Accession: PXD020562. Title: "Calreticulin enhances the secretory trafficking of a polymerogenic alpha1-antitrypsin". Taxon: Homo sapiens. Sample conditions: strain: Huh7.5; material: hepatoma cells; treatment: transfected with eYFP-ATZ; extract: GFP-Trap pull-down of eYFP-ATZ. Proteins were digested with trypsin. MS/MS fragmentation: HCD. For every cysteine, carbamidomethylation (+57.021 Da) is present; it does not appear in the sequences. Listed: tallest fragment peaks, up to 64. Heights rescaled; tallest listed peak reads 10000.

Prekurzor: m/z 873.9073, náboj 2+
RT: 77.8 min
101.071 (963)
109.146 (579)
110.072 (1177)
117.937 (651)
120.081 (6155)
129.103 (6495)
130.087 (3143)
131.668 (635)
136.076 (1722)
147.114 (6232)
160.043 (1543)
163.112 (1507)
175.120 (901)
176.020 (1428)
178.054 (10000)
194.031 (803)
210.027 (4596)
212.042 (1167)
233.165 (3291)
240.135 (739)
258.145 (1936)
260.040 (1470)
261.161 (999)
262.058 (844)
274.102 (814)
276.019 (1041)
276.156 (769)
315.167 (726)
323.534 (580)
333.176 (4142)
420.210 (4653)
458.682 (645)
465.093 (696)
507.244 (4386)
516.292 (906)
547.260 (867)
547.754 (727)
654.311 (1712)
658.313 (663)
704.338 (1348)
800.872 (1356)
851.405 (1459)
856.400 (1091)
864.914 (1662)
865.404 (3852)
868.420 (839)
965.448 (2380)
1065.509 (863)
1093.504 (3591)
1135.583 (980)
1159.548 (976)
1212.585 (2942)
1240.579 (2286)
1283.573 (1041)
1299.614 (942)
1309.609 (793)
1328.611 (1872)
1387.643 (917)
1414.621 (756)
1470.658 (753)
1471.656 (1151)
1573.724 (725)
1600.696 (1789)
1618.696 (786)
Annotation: y1 +K = 147.114; y2 +E = 276.156; y3 +G = 333.176; y4 +S = 420.210; y5 +S = 507.244; y6 +F = 654.311; b2 +FL = 261.161; b6 = 704.338; b7 +F = 851.405; b8 +N = 965.448; b9 +Q = 1093.504; b9++ = 547.260; b10 +F = 1240.579; b12 +SS = 1414.621; b13 +G = 1471.656; b14 +E = 1600.696; y1-H2O = 129.103; y1-NH3 = 130.087; y2-H2O = 258.145; y3-H2O = 315.167; b11-H2O = 1309.609; a2 = 233.165; a9 = 1065.509; a10 = 1212.585; parent-H2O++ = 864.914; parent-NH3++ = 865.404; int SGE = 274.102; imm. Q = 101.071; imm. F = 120.081
Likeliest peptide: FLGDRDFNQFSSGEK, confident
Modifications: none
Theoretical neutral mass: 1745.8009 Da
Precursor error: -0.5 ppm
Explained intensity: 60%
Backbone bonds with an ion: 10 of 14
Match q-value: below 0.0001
Protein match: Alpha-fetoprotein (AFP, P02771)
Precursor neutral mass: 1745.800 Da
Residues whose order the peaks leave open: F1-L2, G3-D6